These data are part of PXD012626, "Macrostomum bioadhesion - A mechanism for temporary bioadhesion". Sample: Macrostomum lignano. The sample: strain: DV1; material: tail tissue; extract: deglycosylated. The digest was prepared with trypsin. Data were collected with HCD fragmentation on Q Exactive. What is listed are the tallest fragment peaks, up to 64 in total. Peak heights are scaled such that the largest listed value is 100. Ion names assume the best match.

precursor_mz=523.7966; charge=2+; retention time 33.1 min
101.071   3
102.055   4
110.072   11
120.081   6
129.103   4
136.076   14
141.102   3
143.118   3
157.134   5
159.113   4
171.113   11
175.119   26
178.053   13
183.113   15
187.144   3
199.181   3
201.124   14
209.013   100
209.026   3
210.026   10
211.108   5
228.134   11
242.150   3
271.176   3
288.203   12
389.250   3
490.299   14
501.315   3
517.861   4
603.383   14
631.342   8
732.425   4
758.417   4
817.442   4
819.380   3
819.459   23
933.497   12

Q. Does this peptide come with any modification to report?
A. None to report.

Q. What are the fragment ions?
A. 175.119 (y_1+ +R), 288.203 (y_2+ +L), 389.250 (y_3+ +T), 490.299 (y_4+ +T), 603.383 (y_5+ +L), 732.425 (y_6+ +E), 819.459 (y_7+ +S), 933.497 (y_8+ +N), 228.134 (b_2+ +LN), 271.176 (y_2-NH3+), 211.108 (b_2-NH3+), 102.055 (imm E)

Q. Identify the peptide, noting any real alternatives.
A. LNSELTTLR 99%